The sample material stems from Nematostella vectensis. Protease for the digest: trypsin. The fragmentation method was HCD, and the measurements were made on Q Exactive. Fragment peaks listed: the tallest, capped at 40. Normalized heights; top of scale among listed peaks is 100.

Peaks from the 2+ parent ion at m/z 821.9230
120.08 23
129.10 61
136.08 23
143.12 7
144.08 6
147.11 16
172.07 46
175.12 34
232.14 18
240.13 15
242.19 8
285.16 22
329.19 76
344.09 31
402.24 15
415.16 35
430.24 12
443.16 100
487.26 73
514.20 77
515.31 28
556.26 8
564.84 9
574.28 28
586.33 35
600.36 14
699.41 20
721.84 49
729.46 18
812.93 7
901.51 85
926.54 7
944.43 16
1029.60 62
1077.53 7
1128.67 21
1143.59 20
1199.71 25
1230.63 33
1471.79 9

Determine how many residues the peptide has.
Its length is 15 residues.

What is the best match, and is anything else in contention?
{"(+43.01)-QLQSGC(+57.02)NLLVGTPGR": 0.90}

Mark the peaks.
{"144.08": "a1", "172.07": "b1", "175.12": "y1", "232.14": "y2", "285.16": "b2", "329.19": "y3", "430.24": "y4", "487.26": "y5", "586.33": "y6", "699.41": "y7", "926.54": "y9", "944.43": "b8", "1143.59": "y11", "1230.63": "y12"}

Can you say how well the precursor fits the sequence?
theoretical_mz=821.9201; error=+3.5 ppm.

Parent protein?
RNA helicase (NEMVEDRAFT_v1g88129, A7RNU5), residues 75 to 89; it is shared, with other genes numbering 1.